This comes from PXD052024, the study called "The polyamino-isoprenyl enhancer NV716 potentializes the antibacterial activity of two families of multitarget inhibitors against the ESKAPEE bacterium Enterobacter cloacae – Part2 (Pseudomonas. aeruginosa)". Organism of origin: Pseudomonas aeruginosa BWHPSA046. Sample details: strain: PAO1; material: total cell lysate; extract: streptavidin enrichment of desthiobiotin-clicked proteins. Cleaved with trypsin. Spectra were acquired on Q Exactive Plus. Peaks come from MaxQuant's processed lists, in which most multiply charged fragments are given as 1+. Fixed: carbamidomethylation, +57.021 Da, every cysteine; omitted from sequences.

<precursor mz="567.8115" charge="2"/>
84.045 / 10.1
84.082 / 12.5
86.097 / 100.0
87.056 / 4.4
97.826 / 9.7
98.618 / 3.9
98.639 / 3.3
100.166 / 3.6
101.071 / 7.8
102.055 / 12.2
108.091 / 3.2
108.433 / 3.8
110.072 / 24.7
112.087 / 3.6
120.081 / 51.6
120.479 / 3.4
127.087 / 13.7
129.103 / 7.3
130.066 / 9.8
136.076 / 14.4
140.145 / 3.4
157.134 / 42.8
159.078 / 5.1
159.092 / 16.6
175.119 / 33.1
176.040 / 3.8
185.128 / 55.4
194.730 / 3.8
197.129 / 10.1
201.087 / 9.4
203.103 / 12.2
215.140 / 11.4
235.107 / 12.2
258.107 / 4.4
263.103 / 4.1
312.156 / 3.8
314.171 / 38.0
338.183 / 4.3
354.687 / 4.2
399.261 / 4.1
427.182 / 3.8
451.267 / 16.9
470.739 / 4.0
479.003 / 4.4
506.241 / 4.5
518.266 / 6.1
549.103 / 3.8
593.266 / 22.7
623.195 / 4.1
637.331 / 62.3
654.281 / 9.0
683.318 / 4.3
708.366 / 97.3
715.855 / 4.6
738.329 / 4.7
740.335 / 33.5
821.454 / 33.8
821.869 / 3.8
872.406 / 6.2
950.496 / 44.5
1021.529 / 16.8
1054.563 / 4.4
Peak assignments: 175.119 y(1) +R, 451.267 y(3) +YL, 637.331 y(5) +GE, 708.366 y(6) +A, 354.687 y(6)²⁺, 821.454 y(7) +I, 950.496 y(8) +E, 1021.529 y(9) +A, 185.128 b(2) +LA, 314.171 b(3) +E, 157.134 a(2), 201.087 internal AE, 258.107 internal AGE, 84.045 imm(E-H2O), 86.097 imm(L/I), 102.055 imm(E), 112.087 imm(R-NH3), 136.076 imm(Y)
Candidate: LAEIAGEYLR (confidence 85%); or IAEIAGEYLR (confidence 15%)
Calculated monoisotopic mass: 1133.6081 Da
Cleavages seen: 7 of 9
Protein: Single-stranded DNA-binding protein (ssb, P40947)
Protein positions: 63-72
Neutral mass: 1133.608 Da
Order not fixed by the main ion series: G6-E7, Y8-L9